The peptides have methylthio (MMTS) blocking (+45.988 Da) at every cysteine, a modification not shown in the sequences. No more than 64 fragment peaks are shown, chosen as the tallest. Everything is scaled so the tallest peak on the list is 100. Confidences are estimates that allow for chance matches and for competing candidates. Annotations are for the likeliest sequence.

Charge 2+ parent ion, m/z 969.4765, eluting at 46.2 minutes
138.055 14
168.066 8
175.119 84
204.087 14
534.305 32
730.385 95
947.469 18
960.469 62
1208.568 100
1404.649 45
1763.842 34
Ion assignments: y1 at 175.119, b4 at 534.305, y7 at 730.385, p-H2O^2 at 960.469, b10 at 1208.568, y13 at 1404.649, b16 at 1763.842
Peptide: LTYRPNYQGDAAQIGDR (confidence 60%) or something unlisted (confidence 40%)
Observed mass: 1936.938 Da

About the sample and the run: Organism: Paramecium triaurelia. Anti-FLAG M2 agarose IP of whole-cell lysates; on-bead TCEP/MMTS reduction-alkylation and trypsin digestion; nano-LC RP-18 (0-35% ACN, 160 min) on an Orbitrap Elite with data-dependent MS/MS; label-free quantification. The proteins had been digested by trypsin. MS instrument: LTQ Orbitrap Elite.